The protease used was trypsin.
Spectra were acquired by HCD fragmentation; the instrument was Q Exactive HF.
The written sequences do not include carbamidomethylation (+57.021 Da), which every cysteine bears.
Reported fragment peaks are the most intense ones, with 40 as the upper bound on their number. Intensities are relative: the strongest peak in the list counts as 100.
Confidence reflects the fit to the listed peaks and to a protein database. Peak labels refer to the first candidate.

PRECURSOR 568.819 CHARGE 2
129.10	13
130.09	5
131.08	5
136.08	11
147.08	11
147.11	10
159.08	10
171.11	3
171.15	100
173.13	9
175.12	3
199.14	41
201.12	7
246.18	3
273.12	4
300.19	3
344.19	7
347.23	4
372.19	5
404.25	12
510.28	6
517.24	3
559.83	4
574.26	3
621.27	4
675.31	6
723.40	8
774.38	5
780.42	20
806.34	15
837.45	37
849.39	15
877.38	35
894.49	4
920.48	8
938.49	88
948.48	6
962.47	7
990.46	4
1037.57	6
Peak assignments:
y1 +K 147.11
y2 +V 246.18
y3 +T 347.23
y4 +G 404.25
y7 +GVY 723.40
y8 +G 780.42
y9 +G 837.45
y10 +T 938.49
y11 +V 1037.57
b2 +VV 199.14
b3 +T 300.19
y1-H2O 129.10
y1-NH3 130.09
y10-H2O 920.48
y11-H2O 2+ 510.28
a2 171.15
int(TG-CO) 131.08
int(TG) 159.08
int(VT-CO) 173.13
int(VT) 201.12
int(TGGG) 273.12
immonium Y 136.08
Peptide call: VVTGGGVYGTVK - 99%
Modifications: none | Chemical formula: C51H85N13O16 | Monoisotopic mass: 1135.6237 Da | Bond coverage: 9 of 11 | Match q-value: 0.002 | Precursor neutral mass: 1135.623 Da | Residues whose order the peaks leave open: G6-Y8